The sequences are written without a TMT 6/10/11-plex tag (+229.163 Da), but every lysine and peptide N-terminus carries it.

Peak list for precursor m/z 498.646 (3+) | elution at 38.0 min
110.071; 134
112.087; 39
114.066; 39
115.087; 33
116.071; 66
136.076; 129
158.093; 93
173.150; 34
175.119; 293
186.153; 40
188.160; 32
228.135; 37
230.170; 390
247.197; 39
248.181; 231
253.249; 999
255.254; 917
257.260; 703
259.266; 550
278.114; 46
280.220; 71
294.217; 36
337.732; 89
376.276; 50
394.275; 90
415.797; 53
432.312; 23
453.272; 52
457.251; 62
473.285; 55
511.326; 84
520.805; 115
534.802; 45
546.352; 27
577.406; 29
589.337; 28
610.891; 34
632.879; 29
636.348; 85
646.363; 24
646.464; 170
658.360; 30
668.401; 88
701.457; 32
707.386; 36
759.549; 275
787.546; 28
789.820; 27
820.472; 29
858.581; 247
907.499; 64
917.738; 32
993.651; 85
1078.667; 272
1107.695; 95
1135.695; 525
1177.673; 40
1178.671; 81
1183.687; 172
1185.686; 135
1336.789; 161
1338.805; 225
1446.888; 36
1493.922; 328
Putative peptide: KSLAYGGLAR [high]
Chemical formula: C62[13C]8H118N16[15N]2O17; Theoretical neutral mass: 1492.9131 Da; Bond coverage: 8 of 9; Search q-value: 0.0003; Protein match: 40S ribosomal protein S12 (KIW84_076957, A0A9D4VXW1); Residues: 41-50; Measured neutral mass: 1492.916 Da
Fragment assignments:
112.087: imm(R-NH3)
136.076: imm(Y)
158.093: y1-NH3
175.119: y1
228.135: int GGL
230.170: intact tag
278.114: int YGG
294.217: b1^2
337.732: b2^2
394.275: b3^2
473.285: y5
511.326: b5^2
636.348: y6
646.464: a2
707.386: y7
759.549: a3
787.546: b3
820.472: y8
858.581: b4
907.499: y9
1078.667: b6
1107.695: a7
1135.695: b7
1493.922: precursor

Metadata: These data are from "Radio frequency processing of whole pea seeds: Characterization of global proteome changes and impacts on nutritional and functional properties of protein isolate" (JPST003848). Derived from Lathyrus oleraceus subsp. oleraceus. The sample: material: seed protein isolate. Proteolysis was carried out with trypsin. Which instrument? Q Exactive.